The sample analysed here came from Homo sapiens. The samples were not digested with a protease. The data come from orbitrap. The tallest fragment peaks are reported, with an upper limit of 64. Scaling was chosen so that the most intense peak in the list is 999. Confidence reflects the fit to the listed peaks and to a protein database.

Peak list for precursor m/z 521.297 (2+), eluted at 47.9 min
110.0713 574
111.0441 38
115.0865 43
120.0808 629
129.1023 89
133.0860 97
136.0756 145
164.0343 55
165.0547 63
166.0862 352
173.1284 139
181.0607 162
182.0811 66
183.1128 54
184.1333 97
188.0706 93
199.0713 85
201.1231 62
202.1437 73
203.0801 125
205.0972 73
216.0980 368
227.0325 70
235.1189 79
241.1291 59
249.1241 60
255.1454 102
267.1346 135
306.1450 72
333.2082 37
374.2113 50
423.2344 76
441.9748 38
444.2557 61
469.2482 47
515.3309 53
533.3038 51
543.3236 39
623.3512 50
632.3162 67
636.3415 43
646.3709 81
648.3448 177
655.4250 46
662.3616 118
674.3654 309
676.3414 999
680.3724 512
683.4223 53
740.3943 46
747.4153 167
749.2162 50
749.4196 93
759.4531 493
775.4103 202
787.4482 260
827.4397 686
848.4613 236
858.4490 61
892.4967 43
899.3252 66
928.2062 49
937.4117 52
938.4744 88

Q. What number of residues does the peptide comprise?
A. 9 residues in total.

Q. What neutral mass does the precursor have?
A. Using (m/z − 1.00728) × 2, the mass is 1040.579 Da.

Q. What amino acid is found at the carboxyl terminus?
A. Valine (V).

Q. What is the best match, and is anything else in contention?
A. SLSRVMIHV
How sure: confident, 98%
Lower-ranked matches: nothing close

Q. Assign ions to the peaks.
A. {"immonium H": 110.0713, "a2": 173.1284, "b2-H2O": 183.1128, "b2": 201.1231, "y2": 255.1454, "b4": 444.2557, "a5": 515.3309, "b5": 543.3236, "a6": 646.3709, "b6": 674.3654, "a7": 759.4531, "b7": 787.4482}
Looks chimeric with: SQFGTVTRF [z=2] - y1 166.0862, b2 216.0980, y3 423.2344, y5 623.3512, y6 680.3724, y7 827.4397